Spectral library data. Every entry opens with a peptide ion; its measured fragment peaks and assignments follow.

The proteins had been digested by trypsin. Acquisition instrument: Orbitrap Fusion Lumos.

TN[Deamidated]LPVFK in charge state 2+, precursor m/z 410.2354
101.071 = 58
102.055 = 47
110.071 = 142
120.081 = 492 (immonium F)
129.066 = 180
129.102 = 479 (y1-18)
130.087 = 189 (y1-17)
136.076 = 215
143.118 = 76
145.061 = 40
145.097 = 95
147.113 = 363 (y1)
153.066 = 31
157.134 = 49
158.093 = 46
159.092 = 59
169.134 = 292 (int(PV-28))
170.061 = 48
171.077 = 363
173.056 = 62
175.119 = 189
178.305 = 45
183.113 = 35
183.150 = 64 (int(LP-28))
185.165 = 35
189.087 = 384 (a2)
197.129 = 470 (int(PV))
199.072 = 50 (b2-18)
199.181 = 183
201.124 = 83 (int(N[Deamidated]L-28))
211.145 = 148 (int(LP))
217.082 = 607 (b2)
219.150 = 51
228.134 = 69
229.119 = 50 (int(N[Deamidated]L))
233.165 = 36
245.656 = 71 (y4^2+)
253.093 = 35
260.197 = 38
271.178 = 38
272.029 = 45
276.171 = 147 (y2-18)
284.162 = 39
292.202 = 35
294.182 = 999 (y2)
299.173 = 56
310.214 = 106 (int(LPV))
326.172 = 104 (int(N[Deamidated]LP))
338.182 = 37
344.197 = 198 (int(PVF))
345.226 = 69
365.219 = 48
393.251 = 148 (y3)
425.241 = 43 (int(N[Deamidated]LPV))
429.288 = 38
451.268 = 34
457.282 = 42 (int(LPVF))
490.303 = 843 (y4)
508.292 = 59
585.376 = 57
592.346 = 96
603.387 = 278 (y5)
672.331 = 47
718.413 = 134 (y6)
Match probability: 99%